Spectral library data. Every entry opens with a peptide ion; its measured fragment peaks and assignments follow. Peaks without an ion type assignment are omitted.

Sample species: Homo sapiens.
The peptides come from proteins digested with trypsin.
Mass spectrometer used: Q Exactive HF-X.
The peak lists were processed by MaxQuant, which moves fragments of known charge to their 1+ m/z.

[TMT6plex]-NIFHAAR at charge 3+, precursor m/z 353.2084
110.0712 100 immonium H
112.0868 4 immonium R-NH3
115.0865 5 internal AA-CO
120.0808 78 immonium F
143.0815 4 internal AA
158.0924 11 y1-NH3
175.1190 41 y1
181.1084 6 internal HA-CO
209.1033 17 internal HA
227.6297 14 y4++
229.1296 7 y2-NH3
230.1702 50 intact tag
246.1560 13 y2
285.1347 4 internal FH
300.1665 4 y3-NH3
316.2180 12 a1
317.1931 49 y3
344.2130 96 b1
429.3022 32 a2
437.2255 4 y4-NH3
454.2520 32 y4
457.2970 50 b2
576.3707 6 a3
601.3200 8 y5
604.3657 16 b3
How sure: 99%

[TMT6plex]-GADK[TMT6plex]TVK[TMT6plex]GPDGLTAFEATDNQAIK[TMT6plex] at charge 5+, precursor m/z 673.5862
101.0709 4 immonium Q
102.0549 4 immonium E
120.0807 19 immonium F
173.0921 4 internal TA
230.0772 3 internal DN
230.1702 31 intact tag
277.1184 4 internal FE
376.2756 62 y1
473.2563 4 b3
489.3600 51 y2
560.3973 35 y3
671.4292 4 y4-NH3
1656.9899 49 b10
1714.0065 9 b11
1799.1003 9 a12
1827.0936 24 b12
1900.1504 4 a13
1910.1335 22 b13-H2O
1928.1449 49 b13
1971.1862 6 a14
1981.1729 18 b14-H2O
1999.1821 100 b14
2118.2549 13 a15
2146.2495 51 b15
2247.2964 10 a16
2257.2820 4 b16-H2O
2275.2925 94 b16
2346.3281 27 b17
2429.3699 4 b18-H2O
2544.3962 4 b19-H2O
2562.4060 12 b19
2804.5005 5 b21
How sure: 99%

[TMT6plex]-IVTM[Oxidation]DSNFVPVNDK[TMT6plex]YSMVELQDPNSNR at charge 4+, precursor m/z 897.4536
101.0709 6 immonium Q
120.0808 38 immonium F
136.0757 3 immonium Y
169.1336 7 internal VP-CO
175.1190 6 y1
197.1284 4 internal VP
202.0823 3 internal SN
230.1700 11 intact tag
263.0698 3 internal M[Oxidation]D
315.2592 3 a1
343.2539 7 b1
364.1174 3 internal TM[Oxidation]D
442.3235 16 b2
525.3612 4 b3-H2O
543.3715 12 b3
570.2622 7 y5-NH3
587.2898 100 y5
672.3963 13 b4-H2O
690.4062 11 b4
702.3160 6 y6
741.4355 9 b5-CH4SO
783.4581 6 internal PVNDK[TMT6plex]
805.4337 22 b5
830.3750 6 y7
874.4542 6 b6-H2O
892.4653 13 b6
942.5114 6 b7-CH4SO
943.4543 6 y8
946.5245 3 internal PVNDK[TMT6plex]Y
978.5135 3 a7
988.4960 8 b7-H2O
1006.5088 32 b7
1072.5016 6 y9
1089.5806 26 b8-CH4SO
1125.5828 4 a8
1135.5649 3 b8-H2O
1153.5776 61 b8
1171.5669 3 y10
1252.6459 4 b9
1389.6432 4 y12
1552.7188 3 y13
1909.9647 16 y14
2139.0364 7 y16
2238.1021 3 y17
2318.1355 10 y18-NH3
2335.1560 71 y18
2434.2236 4 y19
How sure: 99%